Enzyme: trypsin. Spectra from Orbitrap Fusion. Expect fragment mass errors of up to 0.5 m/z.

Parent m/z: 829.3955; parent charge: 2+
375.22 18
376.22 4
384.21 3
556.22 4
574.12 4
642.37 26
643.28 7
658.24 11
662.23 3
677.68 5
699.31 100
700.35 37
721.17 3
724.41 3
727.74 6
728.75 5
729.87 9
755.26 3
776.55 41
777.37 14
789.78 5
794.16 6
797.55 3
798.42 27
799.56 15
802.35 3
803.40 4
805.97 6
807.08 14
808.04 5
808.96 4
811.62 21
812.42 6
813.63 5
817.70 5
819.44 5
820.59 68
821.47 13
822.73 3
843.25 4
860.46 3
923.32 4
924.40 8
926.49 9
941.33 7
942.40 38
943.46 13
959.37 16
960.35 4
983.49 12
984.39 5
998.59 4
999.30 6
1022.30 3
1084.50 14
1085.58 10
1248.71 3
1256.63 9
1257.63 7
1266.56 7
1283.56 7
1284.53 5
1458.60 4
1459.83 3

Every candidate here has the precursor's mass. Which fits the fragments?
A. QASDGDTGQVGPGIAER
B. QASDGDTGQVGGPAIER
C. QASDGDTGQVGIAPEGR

Option: A; peptide: QASDGDTGQVGPGIAER.

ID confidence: 99%
Explained peaks:
| m/z | ion |
|---|---|
| 375.22 | y3 |
| 642.37 | y6 |
| 699.31 | y7 |
| 798.42 | y8 |
| 926.49 | y9 |
| 983.49 | y10 |
| 1084.50 | y11 |
| 1256.63 | y13 |
| 1458.60 | y15 |
| 729.87 | y15^2 |
| 574.12 | b6 |
| 860.46 | b9 |
| 959.37 | b10 |
| 1283.56 | b14 |
| 384.21 | b4-18 |
| 556.22 | b6-18 |
| 658.24 | b7-17 |
| 843.25 | b9-17 |
| 941.33 | b10-18 |
| 942.40 | b10-17 |
| 999.30 | b11-17 |
| 1266.56 | b14-17 |
| 820.59 | precursor-18^2 |
| 376.22 | y3+i |
| 643.28 | y6+i |
| 700.35 | y7+i |
| 799.56 | y8+i |
| 943.46 | b10-17+i |
| 960.35 | b10+i |
| 984.39 | y10+i |
| 1085.58 | y11+i |
| 1257.63 | y13+i |
| 1284.53 | b14+i |